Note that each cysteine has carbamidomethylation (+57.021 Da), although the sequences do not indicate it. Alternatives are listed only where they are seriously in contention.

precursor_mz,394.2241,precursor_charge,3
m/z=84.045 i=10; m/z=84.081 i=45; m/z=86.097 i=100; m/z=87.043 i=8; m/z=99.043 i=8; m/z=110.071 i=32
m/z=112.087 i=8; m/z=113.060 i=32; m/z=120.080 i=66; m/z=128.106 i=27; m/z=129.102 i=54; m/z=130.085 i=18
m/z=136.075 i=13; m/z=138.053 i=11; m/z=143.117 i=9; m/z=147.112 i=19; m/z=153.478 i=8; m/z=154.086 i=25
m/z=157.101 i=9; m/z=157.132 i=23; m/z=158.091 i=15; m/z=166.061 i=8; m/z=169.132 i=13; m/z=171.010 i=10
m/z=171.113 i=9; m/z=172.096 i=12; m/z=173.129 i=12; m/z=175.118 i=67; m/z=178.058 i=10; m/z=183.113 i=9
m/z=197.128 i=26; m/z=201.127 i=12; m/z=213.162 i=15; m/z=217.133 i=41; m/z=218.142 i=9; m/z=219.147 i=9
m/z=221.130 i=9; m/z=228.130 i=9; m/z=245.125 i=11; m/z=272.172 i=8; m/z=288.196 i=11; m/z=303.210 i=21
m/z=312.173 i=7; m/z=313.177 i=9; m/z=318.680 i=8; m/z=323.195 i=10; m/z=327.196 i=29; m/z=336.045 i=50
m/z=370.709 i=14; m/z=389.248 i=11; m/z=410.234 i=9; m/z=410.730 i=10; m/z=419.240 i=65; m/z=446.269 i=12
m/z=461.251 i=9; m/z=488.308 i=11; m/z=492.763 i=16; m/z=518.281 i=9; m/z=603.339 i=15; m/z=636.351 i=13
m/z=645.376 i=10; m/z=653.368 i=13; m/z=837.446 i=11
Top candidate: VPFPSPQRPR, near certain, 99%
Modifications: none
Precursor error: -0.7 ppm
Intensity explained: 31%
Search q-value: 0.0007
Measured neutral mass: 1179.650 Da
Order not fixed by the main ion series: V1-P2, P6-R8
Fragment assignments:
84.045	Q-NH3 immonium
112.087	R-NH3 immonium
120.080	F immonium
158.091	y1-NH3
169.132	a2
175.118	y1
197.128	b2
272.172	y2
318.680	y5-NH3^2
327.196	y5^2
370.709	y6^2
410.234	y7-H2O^2
410.730	y7-NH3^2
419.240	y7^2
492.763	y8^2
636.351	y5-NH3

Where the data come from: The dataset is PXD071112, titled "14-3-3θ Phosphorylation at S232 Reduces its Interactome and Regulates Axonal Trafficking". The sample is from Mus musculus. The sample: material: cerebral cortex; genotype: 14-3-3θ S232A knock-in; sex: male; time: 3 months of age; extract: anti-14-3-3θ immunoprecipitation. The peptides come from proteins digested with trypsin. Instrument = LTQ Orbitrap Velos; fragmentation = HCD.